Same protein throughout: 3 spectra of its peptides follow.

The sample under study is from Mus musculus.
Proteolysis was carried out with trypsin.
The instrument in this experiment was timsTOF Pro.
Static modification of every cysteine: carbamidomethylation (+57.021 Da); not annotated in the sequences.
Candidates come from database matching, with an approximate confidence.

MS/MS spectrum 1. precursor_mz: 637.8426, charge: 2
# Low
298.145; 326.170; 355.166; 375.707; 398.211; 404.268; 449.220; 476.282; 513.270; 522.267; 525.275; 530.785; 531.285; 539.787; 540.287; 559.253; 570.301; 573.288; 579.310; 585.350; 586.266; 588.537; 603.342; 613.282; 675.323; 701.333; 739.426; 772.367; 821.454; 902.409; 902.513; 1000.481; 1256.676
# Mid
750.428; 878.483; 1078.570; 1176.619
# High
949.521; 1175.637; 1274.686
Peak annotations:
| m/z | ion |
|---|---|
| 298.145 | int(PEA) |
| 326.170 | b3 |
| 355.166 | int(PEAG) |
| 375.707 | y7++ |
| 525.275 | b6 |
| 530.785 | y11-H2O++ |
| 539.787 | y11++ |
| 579.310 | y12-H2O++ |
| 585.350 | y6-H2O |
| 603.342 | y6 |
| 750.428 | y7 |
| 821.454 | y8 |
| 878.483 | y9 |
| 949.521 | y10 |
| 1000.481 | b11 |
| 1078.570 | y11 |
| 1175.637 | y12 |
| 1274.686 | prec |
Putative peptide: VPEAGAFGAAEKK (confidence 99%)

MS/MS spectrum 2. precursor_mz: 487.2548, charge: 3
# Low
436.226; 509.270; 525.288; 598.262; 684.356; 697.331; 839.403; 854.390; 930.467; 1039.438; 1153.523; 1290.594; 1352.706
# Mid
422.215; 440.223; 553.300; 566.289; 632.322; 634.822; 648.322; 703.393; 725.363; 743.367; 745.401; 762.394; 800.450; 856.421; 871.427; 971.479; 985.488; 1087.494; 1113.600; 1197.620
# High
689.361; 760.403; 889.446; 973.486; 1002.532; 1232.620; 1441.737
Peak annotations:
| m/z | ion |
|---|---|
| 436.226 | y7-H2O++ |
| 440.223 | b4-H2O |
| 553.300 | b5-H2O |
| 566.289 | y9++ |
| 648.322 | b11-H2O++ |
| 689.361 | y5 |
| 743.367 | y6-NH3 |
| 760.403 | y6 |
| 871.427 | y7-H2O |
| 889.446 | y7 |
| 985.488 | y8-NH3 |
| 1002.532 | y8 |
| 1232.620 | y10 |
Putative peptide: QVTELEAEREQK (confidence 99%)

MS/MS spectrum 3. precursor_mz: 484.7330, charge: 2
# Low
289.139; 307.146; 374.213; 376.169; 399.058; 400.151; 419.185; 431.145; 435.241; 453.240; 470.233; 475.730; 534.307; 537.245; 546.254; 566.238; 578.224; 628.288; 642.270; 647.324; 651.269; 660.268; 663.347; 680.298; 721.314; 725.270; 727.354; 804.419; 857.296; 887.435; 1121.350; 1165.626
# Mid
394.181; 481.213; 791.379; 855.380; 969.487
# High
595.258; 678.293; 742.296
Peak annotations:
| m/z | ion |
|---|---|
| 289.139 | y2-H2O |
| 307.146 | y2 |
| 374.213 | b3 |
| 376.169 | y3-H2O |
| 394.181 | y3 |
| 419.185 | y7-H2O++ |
| 475.730 | prec-H2O++ |
| 481.213 | y4 |
| 578.224 | y5-NH3 |
| 595.258 | y5 |
| 678.293 | y6-CH4SO |
| 725.270 | y6-NH3 |
| 742.296 | y6 |
| 791.379 | y7-CH4SO |
| 855.380 | y7 |
Putative peptide: LLM[Oxidation]NSSCK (confidence 99%)

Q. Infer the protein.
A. TNFAIP3-interacting protein 1 (Tnip1, Q9WUU8).

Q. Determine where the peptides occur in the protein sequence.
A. LLMNSSCK (263-270), VPEAGAFGAAEKK (303-315), QVTELEAEREQK (361-372).

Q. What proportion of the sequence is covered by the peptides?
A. 33/647 residues (5%).